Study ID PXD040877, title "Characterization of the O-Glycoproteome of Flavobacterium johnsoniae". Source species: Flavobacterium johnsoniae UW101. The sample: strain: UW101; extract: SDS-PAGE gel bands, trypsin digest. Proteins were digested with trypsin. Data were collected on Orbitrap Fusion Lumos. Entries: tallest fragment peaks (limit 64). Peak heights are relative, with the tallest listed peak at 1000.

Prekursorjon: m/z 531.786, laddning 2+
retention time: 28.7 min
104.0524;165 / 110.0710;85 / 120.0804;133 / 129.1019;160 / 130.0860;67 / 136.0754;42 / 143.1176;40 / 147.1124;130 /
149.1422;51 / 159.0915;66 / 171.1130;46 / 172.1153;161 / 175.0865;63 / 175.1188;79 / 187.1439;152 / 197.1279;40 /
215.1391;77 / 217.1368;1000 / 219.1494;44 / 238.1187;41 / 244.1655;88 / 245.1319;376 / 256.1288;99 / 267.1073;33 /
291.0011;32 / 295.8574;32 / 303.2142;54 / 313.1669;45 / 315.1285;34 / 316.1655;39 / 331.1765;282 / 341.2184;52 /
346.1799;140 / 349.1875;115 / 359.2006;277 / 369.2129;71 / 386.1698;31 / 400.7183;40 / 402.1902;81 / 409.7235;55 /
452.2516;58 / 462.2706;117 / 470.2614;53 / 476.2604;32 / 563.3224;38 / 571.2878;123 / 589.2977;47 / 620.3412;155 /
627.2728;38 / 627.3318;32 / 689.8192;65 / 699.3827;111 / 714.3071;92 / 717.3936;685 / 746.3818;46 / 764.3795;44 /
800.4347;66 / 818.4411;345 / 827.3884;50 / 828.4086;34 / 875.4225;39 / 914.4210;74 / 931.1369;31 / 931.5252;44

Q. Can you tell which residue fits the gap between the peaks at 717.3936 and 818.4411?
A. Gap: 101.0475 | Match: threonine (T) | Residue mass: 101.0477

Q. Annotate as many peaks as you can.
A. y1 +K at 147.1124 | y2 +W(ox) at 349.1875 | y3 +L at 462.2706 | y4 +T at 563.3224 | y5 +G at 620.3412 | y6 +P at 717.3936 | y6^2 at 359.2006 | y7 +T at 818.4411 | y7^2 at 409.7235 | y8 +L at 931.5252 | b2 +ML at 245.1319 | b3 +T at 346.1799 | y1-18 at 129.1019 | y1-17 at 130.0860 | y2-18 at 331.1765 | y6-18 at 699.3827 | y7-18 at 800.4347 | y7-18^2 at 400.7183 | a2 at 217.1368 | LT-28 internal at 187.1439 | LT-18 internal at 197.1279 | LT internal at 215.1391 | TPG-18 internal at 238.1187 | TPG internal at 256.1288 | LW(ox) internal at 316.1655 | LTPG internal at 369.2129 | PGTLW(ox) internal at 571.2878 | M immonium at 104.0524 | W immonium at 159.0915

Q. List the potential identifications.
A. MLTPGTLW(ox)K
Chance of being right: 0.90